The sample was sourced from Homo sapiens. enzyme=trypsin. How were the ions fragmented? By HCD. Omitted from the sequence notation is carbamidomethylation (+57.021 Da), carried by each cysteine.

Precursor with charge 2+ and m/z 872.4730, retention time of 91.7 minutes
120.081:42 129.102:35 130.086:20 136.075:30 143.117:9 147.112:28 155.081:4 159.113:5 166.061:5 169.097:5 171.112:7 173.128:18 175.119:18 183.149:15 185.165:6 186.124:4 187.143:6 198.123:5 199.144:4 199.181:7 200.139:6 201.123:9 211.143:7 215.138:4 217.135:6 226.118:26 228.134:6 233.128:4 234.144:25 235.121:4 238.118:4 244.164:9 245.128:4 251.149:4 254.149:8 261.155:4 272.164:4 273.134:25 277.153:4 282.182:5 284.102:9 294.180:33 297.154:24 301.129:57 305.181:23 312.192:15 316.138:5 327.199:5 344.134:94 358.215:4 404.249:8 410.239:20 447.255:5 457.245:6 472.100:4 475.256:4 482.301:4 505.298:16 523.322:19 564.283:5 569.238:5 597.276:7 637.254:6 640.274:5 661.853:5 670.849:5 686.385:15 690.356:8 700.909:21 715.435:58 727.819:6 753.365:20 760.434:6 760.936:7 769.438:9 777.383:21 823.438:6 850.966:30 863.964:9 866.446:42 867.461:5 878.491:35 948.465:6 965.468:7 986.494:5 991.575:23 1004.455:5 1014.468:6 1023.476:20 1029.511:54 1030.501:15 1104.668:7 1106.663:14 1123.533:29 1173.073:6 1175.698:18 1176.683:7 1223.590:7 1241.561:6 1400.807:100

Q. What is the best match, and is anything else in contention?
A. (carb)-YHPQALIYPLTVASK
Estimated confidence: confident

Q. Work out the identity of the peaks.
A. y1-H2O at 129.102, y1-NH3 at 130.086, imm. Y at 136.075, internal VA-CO at 143.117, y1 at 147.112, internal VA at 171.112, internal TV-CO at 173.128, internal PL-CO at 183.149, internal LT-CO at 187.143, internal PQ-CO at 198.123, internal TV at 201.123, internal PL at 211.143, internal LT at 215.138, internal PQ at 226.118, y2 at 234.144, internal IY at 277.153, internal PLT-H2O at 294.180, internal PQA at 297.154, y3 at 305.181, internal PLT at 312.192, a2 at 316.138, b2 at 344.134, y7++ at 358.215, y4 at 404.249, internal PQAL at 410.239, internal YPLT at 475.256, y5 at 505.298, internal PQALI at 523.322, b4 at 569.238, b5 at 640.274, b11-H2O++ at 661.853, b11++ at 670.849, internal PQALIY at 686.385, y13++ at 700.909, y7 at 715.435, b6 at 753.365, y14-H2O++ at 760.434, y14-H2O++ iso1 at 760.936, y14++ at 769.438, parent-NH3++ at 863.964, b7 at 866.446, y8 at 878.491, y9 at 991.575, b8 at 1029.511, y10 at 1104.668, y11 at 1175.698, y13 at 1400.807

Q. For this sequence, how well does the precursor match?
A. Using the theoretical m/z of 872.4751, one obtains an error of -2.4 ppm.

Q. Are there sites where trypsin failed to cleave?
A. No missed sites.

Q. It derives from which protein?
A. Serine/threonine-protein kinase mTOR (MTOR, P42345), residues 1967 to 1981.